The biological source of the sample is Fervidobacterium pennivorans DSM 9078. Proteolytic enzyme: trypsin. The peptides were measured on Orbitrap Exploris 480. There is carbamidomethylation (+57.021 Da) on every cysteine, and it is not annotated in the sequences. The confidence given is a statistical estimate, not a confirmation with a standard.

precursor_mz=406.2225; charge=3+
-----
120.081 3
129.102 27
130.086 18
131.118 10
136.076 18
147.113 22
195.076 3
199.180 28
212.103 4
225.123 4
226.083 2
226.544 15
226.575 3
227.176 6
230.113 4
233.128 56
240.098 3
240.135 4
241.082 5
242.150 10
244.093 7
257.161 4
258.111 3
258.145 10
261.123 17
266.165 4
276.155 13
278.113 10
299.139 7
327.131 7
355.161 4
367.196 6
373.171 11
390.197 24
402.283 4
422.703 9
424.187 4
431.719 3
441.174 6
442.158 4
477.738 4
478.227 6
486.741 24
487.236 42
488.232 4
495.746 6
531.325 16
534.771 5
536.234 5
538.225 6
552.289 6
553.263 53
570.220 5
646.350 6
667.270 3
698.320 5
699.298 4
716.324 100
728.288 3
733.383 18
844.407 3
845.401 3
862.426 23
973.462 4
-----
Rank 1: ILQESDERVK
How sure: 99%
Mods: none
Molecular formula: C51H89N15O19
Calculated mass: 1215.6459 Da
Share of listed intensity explained: 36%
Protein: 8-amino-7-ketopelargonate synthase (Ferpe_1636, H9UDV1)
Position in protein: 289-298
Order taken from the database: R8-V9
Peak identities: 129.102 y1-H2O | 130.086 y1-NH3 | 147.113 y1 | 199.180 a2 | 227.176 b2 | 257.161 y4-H2O^2 | 266.165 y4^2 | 367.196 y6^2 | 402.283 y3 | 431.719 y7^2 | 486.741 y8-H2O^2 | 487.236 y8-NH3^2 | 495.746 y8^2 | 531.325 y4 | 552.289 y9^2 | 646.350 y5 | 733.383 y6 | 845.401 y7-NH3 | 862.426 y7 | 973.462 y8-NH3